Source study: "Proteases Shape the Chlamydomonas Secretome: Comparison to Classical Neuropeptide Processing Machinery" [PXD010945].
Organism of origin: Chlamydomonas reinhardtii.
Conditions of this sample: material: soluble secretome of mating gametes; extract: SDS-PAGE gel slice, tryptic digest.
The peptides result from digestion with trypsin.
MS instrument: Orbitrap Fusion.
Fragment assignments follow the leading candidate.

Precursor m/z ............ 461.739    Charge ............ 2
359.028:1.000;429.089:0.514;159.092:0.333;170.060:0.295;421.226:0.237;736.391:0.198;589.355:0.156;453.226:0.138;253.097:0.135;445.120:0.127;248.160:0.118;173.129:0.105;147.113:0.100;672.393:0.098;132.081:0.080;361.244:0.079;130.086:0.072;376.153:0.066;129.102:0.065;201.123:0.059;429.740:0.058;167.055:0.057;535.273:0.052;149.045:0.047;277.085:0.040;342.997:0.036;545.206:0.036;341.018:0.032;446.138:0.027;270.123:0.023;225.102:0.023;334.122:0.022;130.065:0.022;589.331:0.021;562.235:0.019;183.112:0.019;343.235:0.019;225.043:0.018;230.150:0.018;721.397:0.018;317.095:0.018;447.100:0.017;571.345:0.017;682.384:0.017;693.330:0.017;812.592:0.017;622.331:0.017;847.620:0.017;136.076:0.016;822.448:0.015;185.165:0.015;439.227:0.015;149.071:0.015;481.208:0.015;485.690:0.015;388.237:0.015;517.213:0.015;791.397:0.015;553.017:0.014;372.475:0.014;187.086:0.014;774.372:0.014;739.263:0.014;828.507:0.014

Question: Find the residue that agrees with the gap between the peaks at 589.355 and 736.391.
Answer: Gap 147.036: methionine (M) with oxidation, residue mass 147.035.

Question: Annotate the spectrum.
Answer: 147.113 y1 +K | 248.160 y2 +T | 361.244 y3 +L | 589.355 y5 +EV | 736.391 y6 +M[Oxidation] | 334.122 b2 +WM[Oxidation] | 562.235 b4 +EV | 129.102 y1-H2O | 130.086 y1-NH3 | 230.150 y2-H2O | 343.235 y3-H2O | 571.345 y5-H2O | 672.393 y6-CH4SO | 270.123 b2-CH4SO | 429.740 precursor-CH4SO++ | 453.226 precursor-NH3++ | 376.153 internal-M[Oxidation]EV | 159.092 immonium W

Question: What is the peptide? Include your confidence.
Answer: WM[Oxidation]EVLTK
Certainty: secure, 99%

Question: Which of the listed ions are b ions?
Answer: b2 and b4.

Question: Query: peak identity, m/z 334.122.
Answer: The peak at m/z 334.122 is assigned to b2, which represents the first 2 residues (WM), charge 1+.

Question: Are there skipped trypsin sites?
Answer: Zero missed sites.